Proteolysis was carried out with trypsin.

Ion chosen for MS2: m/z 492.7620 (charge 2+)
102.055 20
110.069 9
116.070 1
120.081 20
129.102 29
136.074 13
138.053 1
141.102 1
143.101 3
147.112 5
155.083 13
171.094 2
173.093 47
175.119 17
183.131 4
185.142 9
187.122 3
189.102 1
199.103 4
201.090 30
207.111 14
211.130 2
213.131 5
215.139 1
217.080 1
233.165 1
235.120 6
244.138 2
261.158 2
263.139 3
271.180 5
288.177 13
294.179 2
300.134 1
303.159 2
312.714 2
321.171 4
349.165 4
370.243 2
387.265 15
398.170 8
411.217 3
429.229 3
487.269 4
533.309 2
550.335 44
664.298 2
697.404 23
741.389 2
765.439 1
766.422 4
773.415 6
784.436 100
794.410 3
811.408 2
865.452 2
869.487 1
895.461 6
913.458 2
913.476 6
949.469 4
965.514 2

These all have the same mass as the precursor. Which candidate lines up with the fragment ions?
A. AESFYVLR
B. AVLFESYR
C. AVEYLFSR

The peptide is AESFYVLR (A). Tally of matched b and y ions: 6 for A, 2 for B and 2 for C.

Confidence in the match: secure
Annotated peaks: imm E (102.055), imm F (120.081), imm Y (136.074), a2 (173.093), y1 (175.119), b2 (201.090), int(ES) (217.080), int(YV) (263.139), y2-NH3 (271.180), y3-NH3 (370.243), int(SFY) (398.170), y4-NH3 (533.309), y4 (550.335), y5 (697.404), y6-H2O (766.422), y6 (784.436), y7-H2O (895.461), y7 (913.476)